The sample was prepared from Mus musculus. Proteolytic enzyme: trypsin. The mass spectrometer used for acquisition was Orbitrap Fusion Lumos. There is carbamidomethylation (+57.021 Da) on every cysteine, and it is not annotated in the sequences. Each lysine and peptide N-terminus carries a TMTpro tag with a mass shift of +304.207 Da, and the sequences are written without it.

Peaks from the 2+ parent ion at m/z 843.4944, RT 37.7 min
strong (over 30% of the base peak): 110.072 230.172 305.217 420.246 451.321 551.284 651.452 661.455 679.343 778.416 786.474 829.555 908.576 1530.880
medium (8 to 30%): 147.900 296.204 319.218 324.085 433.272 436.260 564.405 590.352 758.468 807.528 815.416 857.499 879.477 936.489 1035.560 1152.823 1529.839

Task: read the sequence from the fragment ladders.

At charge 2+, a precursor m/z of 843.4944 gives a neutral mass of 1684.974 Da.

y ladder as read from the C-terminus, with water plus a proton (19.018) as the base:
y1 451.321: +432.303 = K(+304.21)
y2 564.405: +113.084 = L/I
y? 807.528: +243.123 = a gap, perhaps R + S
y? 908.576: +101.048 = T
Gap between the last y ion and the whole peptide (MH+): 777.41 = a stretch that the mass alone does not identify

Series: b; read from: N-terminus; start: a proton (1.007):
b1 436.260: +435.253 = M with the terminal +304.21
b2 551.284: +115.024 = D
b? 679.343: +128.059 = a gap, perhaps Q, or A + G
b? 778.416: +99.073 = V
b? 936.489: +158.073 = a gap, perhaps A + S, or G + T
b? 1035.560: +99.071 = V
Remainder from the last b ion to MH+ minus water: 632.41 = a stretch that the mass alone does not identify

Across the two ladders, b 936.489 to the complement of y 807.528: 57.03 = G
Across the two ladders, b 1035.560 to the complement of y 564.405: 87.02 = S

So far the sequence reads MD<gap 128.059>VTGVSLK, with masses in place of the unread parts. L is written for L/I.

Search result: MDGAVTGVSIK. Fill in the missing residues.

GA accounts for the 128.059 gap (calc. 128.059).
The peptide's calculated mass is 1684.968 Da.

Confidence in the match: 99%
Assignments: {"305.217": "cleaved tag", "436.260": "b1+", "451.321": "y1+", "551.284": "b2+", "564.405": "y2+", "679.343": "b4+", "778.416": "b5+", "807.528": "y5+", "908.576": "y6+", "936.489": "b7+", "1035.560": "b8+"}
Looks chimeric with: DLGPVAPAPIK (2+), giving b3+ 590.352, y3+ 661.455, b5+ 786.474, y5+ 829.555